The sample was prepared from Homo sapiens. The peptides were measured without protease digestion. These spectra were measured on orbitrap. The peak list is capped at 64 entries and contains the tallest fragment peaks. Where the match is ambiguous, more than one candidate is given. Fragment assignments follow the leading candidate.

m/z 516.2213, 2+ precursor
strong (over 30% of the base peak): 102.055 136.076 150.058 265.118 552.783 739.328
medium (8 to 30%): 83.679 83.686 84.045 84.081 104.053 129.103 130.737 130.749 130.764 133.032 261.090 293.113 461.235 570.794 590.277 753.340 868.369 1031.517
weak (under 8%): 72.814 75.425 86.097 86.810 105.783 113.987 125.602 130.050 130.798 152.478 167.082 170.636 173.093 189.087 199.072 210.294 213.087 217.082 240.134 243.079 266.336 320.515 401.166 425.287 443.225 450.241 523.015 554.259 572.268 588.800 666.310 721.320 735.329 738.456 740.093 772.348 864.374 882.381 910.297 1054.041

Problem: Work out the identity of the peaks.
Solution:
y1: 150.058
y7: 739.328
y8: 868.369
b2: 293.113
b6: 666.310
b7: 753.340
b8: 882.381
y2-H2O: 261.090
y7-H2O: 721.320
b7-H2O: 735.329
b8-H2O: 864.374
a2: 265.118
internal TS: 189.087
internal SE-H2O: 199.072
internal SE: 217.082
Imm-E-H2O: 84.045
Imm-K-NH3: 84.081
Imm-E: 102.055
Imm-M: 104.053
Imm-Y: 136.076

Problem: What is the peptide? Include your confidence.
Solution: YEKTSGSEM
P(correct): 99%

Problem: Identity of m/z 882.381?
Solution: The peak at m/z 882.381 comes from b8, that is, the first 8 residues (YEKTSGSE), charge 1+.

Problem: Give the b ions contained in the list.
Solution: b2, b6, b7 and b8.

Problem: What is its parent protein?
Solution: Putative neutrophil cytosol factor 1B (NCF1B, A6NI72), residues 168 to 176; the same sequence is also encoded elsewhere (other genes: 2).

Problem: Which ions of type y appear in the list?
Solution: y1, y7 and y8.